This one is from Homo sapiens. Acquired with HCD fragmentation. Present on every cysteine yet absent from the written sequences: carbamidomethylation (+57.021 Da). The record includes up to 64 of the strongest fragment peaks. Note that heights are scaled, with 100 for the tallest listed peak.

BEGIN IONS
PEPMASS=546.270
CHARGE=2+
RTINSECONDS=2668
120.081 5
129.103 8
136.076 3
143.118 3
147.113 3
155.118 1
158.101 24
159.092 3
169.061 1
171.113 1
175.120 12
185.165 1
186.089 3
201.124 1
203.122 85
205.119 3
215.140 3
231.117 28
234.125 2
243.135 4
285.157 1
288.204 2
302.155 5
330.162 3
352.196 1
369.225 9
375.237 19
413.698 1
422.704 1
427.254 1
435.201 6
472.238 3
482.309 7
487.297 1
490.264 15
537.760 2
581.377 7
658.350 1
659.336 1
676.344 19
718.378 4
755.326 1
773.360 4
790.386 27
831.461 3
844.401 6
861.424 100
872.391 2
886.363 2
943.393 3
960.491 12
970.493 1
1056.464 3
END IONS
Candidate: MVANWDSLR
Posterior probability: 0.99
Mods: none; Molecular formula: C47H74N14O14S; Monoisotopic mass: 1090.5230 Da
Fragment assignments:
m/z 143.12: int(VA-CO)
m/z 159.09: immonium W
m/z 171.11: int(VA)
m/z 175.12: y(1)
m/z 186.09: int(AN)
m/z 201.12: int(SL)
m/z 203.12: a(2)
m/z 231.12: b(2)
m/z 285.16: int(VAN)
m/z 288.20: y(2)
m/z 302.16: b(3)
m/z 330.16: y(5)-NH3²⁺
m/z 375.24: y(3)
m/z 422.70: y(7)-NH3²⁺
m/z 472.24: y(8)-NH3²⁺
m/z 490.26: y(4)
m/z 537.76: p-NH3²⁺
m/z 676.34: y(5)
m/z 773.36: y(6)-NH3
m/z 790.39: y(6)
m/z 844.40: y(7)-NH3
m/z 861.42: y(7)
m/z 960.49: y(8)